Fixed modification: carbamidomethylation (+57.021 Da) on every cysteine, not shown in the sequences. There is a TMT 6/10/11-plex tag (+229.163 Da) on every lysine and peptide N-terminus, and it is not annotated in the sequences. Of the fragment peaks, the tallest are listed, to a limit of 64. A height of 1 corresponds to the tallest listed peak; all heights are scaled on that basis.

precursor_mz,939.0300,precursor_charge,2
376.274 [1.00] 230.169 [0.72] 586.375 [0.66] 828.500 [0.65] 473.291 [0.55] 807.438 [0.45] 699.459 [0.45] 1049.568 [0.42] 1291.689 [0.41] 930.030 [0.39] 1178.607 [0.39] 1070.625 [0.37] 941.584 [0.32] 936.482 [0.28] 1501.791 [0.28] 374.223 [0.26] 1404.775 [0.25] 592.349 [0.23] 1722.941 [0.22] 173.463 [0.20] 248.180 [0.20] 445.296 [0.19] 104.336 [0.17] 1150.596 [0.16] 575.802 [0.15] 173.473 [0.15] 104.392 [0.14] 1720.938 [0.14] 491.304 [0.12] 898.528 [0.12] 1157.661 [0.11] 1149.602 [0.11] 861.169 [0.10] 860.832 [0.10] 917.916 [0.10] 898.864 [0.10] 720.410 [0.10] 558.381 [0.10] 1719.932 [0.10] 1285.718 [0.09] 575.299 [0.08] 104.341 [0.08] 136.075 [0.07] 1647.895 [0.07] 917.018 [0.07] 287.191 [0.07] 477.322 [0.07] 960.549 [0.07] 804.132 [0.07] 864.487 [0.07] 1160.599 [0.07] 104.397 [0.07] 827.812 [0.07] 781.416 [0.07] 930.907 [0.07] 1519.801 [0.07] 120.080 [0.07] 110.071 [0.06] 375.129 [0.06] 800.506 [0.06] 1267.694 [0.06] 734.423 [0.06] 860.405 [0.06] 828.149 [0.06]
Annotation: 230.169 = cleaved tag; 287.191 = b1; 374.223 = b2; 376.274 = y1; 445.296 = a3; 473.291 = b3; 491.304 = y2; 558.381 = a4; 586.375 = b4; 592.349 = y3; 699.459 = b5; 720.410 = y4; 800.506 = a6; 807.438 = y5; 828.500 = b6; 930.030 = prec-18(2+); 936.482 = y6; 941.584 = b7; 1049.568 = y7; 1070.625 = b8; 1157.661 = b9; 1160.599 = y8-18; 1178.607 = y8; 1285.718 = b10; 1291.689 = y9; 1404.775 = y10; 1501.791 = b12
Call: GSVILELESQTDK
Conf.: firm
Mods: only the fixed ones
Molecular formula: C76[13C]8H143N17[15N]2O28
Monoisotopic mass: 1876.0559 Da
Mass error: -5.6 ppm
Share of listed intensity explained: 71%
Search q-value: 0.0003
Precursor neutral mass: 1876.045 Da
Residues whose order the peaks leave open: none

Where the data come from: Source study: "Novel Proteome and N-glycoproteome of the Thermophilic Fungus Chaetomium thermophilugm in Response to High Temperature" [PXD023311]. The sample comes from Thermochaetoides thermophila. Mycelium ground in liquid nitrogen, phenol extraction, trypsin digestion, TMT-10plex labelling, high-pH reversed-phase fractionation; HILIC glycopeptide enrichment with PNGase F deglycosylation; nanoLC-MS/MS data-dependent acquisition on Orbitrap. Digested with trypsin. The spectra come from Q Exactive Plus, and fragmentation was by HCD.